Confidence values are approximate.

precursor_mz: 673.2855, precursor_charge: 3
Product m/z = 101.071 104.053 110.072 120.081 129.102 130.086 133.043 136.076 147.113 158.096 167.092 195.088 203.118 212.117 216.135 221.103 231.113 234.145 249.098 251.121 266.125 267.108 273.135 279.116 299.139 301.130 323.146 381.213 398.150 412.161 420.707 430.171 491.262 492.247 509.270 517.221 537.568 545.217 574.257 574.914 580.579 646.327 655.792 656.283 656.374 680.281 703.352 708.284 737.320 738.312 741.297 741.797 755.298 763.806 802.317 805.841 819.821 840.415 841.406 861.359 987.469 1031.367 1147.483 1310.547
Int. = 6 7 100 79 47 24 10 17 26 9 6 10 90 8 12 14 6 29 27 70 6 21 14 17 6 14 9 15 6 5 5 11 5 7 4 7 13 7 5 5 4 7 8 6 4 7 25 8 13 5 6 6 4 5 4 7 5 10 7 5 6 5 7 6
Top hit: FMEHYYC[Carbamidomethyl]FHGHQFSK (confidence 99%)
Mods: carbamidomethylation on C7
Protein match: Hemopexin (hpxa, A0A1S3PQV6)
Residues: 207-221
Protein's organism: Salmo salar
Measured neutral mass: 2016.835 Da
Order not fixed by the main ion series: F1-M2
Fragment ions: 101.071 = Imm-Q; 104.053 = Imm-M; 110.072 = Imm-H; 120.081 = Imm-F; 129.102 = y1-H2O; 130.086 = y1-NH3; 133.043 = Imm-C(cam); 136.076 = Imm-Y; 147.113 = y1; 167.092 = int(HG-CO); 195.088 = int(HG); 216.135 = y2-H2O; 234.145 = y2; 249.098 = int(EH-H2O); 251.121 = a2; 266.125 = int(HQ); 267.108 = int(EH); 273.135 = int(HY-CO); 279.116 = b2; 301.130 = int(HY); 323.146 = int(GHQ); 381.213 = y3; 398.150 = int(MEH); 412.161 = int(EHY-H2O); 420.707 = y7 2+; 430.171 = int(EHY); 491.262 = y4-H2O; 492.247 = y4-NH3; 509.270 = y4; 517.221 = a4; 537.568 = y12 3+; 545.217 = b4; 574.257 = y9 2+; 646.327 = y5; 655.792 = y10 2+; 680.281 = a5; 703.352 = y6; 708.284 = b5; 737.320 = y11 2+; 755.298 = b11 2+; 805.841 = y12 2+; 840.415 = y7; 861.359 = y13-H2O 2+; 987.469 = y8; 1031.367 = b7

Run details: The sample originates from Salmo salar. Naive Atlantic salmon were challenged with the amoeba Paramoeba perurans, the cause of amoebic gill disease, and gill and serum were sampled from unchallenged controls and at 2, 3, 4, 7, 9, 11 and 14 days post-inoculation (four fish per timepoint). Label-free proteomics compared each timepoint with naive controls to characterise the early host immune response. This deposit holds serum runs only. The sample: material: blood serum. The peptides result from digestion with trypsin. MS instrument: Q Exactive | fragmentation: HCD.